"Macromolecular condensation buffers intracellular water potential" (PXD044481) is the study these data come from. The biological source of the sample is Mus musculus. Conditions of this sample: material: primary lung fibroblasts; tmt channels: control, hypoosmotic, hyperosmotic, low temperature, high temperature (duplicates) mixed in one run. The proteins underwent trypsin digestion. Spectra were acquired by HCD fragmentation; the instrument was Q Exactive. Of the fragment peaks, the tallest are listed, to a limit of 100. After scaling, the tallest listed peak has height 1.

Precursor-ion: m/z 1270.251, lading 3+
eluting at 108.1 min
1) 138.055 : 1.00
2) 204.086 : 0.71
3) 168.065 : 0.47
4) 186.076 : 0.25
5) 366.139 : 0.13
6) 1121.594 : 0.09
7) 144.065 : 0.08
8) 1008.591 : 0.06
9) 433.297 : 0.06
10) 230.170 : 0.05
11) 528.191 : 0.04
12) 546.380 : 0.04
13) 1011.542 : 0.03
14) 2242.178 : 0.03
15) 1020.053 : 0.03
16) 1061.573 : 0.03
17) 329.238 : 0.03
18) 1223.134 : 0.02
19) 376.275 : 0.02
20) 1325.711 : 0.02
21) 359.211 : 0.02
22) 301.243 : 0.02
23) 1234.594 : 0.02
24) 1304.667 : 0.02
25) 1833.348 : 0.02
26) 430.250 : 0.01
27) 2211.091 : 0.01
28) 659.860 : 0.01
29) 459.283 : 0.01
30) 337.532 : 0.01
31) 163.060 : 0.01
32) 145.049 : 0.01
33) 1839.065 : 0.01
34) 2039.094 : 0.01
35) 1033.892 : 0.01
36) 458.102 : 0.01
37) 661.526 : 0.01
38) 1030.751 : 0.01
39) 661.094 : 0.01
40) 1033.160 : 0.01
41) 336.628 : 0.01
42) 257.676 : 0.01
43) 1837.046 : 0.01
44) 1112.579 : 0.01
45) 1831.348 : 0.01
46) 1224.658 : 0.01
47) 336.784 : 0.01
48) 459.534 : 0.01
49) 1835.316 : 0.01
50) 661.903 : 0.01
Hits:
* (tmt)-EAGNITTDGYEILGK(tmt) with an N-glycan of about 1769 Da, composition not settled, taking the precursor as the M+1 isotope peak (prob. 0.90)
Neutral mass: 3807.731 Da
Identified fragments:
y(1)	376.28
y(2)	433.30
y(3)	546.38
y(7)	1008.59
y(9)	1224.66
y(10)	1325.71
b(1)	359.21
b(2)	430.25
HexNAc fragment	138.06
HexNAc fragment	144.07
HexNAc-2H2O	168.07
HexNAc-H2O	186.08
HexNAc	204.09
HexHexNAc	366.14
Hex2HexNAc	528.19
Y0^2	1020.05
Y1^2	1121.59
Y2^2	1223.13
Y0	2039.09
Y1	2242.18
whole tag	230.17